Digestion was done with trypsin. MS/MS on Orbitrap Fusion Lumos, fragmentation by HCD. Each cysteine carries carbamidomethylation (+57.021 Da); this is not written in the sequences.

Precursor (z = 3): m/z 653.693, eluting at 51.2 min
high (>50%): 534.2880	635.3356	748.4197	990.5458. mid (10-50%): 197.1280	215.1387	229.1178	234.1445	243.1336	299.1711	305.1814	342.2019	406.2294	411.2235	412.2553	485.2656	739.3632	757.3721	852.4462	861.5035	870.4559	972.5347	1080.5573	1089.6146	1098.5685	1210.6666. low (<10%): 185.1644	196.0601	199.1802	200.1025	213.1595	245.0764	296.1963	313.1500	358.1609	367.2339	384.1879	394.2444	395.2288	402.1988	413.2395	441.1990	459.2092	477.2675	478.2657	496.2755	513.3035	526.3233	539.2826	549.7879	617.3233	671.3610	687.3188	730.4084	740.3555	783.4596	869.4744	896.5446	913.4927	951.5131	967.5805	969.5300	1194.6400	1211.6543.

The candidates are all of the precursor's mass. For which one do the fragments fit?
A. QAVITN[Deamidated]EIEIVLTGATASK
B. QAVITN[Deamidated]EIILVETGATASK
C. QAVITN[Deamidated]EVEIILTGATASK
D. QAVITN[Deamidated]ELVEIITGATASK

(D)
Count the b and y ions that match: 15 for A, 13 for B, 15 for C and 19 for D.

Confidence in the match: 0.95
Identified fragments:
y7 635.3356
y8 748.4197
y6 534.2880
y10 990.5458
b8 870.4559
y9 861.5035
b7 757.3721
b10 1098.5685
b3 299.1711
internal-IT 215.1387
b8-H2O 852.4462
internal-EL 243.1336
y2 234.1445
b10-H2O 1080.5573
internal-VE 229.1178
internal-ELV 342.2019
y3 305.1814
b7-H2O 739.3632
y4 406.2294
y11 1089.6146
b4 412.2553
internal-IT-H2O 197.1280
y10-H2O 972.5347
b4-NH3 395.2288
b9 969.5300
internal-VI 213.1595
b9-H2O 951.5131
b11 1211.6543
b5 513.3035
b5-NH3 496.2755
y5 477.2675
internal-VI-CO 185.1644
internal-ITN[Deamidated]E 459.2092
b2 200.1025
y8-H2O 730.4084
y7-H2O 617.3233
b4-H2O 394.2444
internal-N[Deamidated]E 245.0764
internal-N[Deamidated]EL 358.1609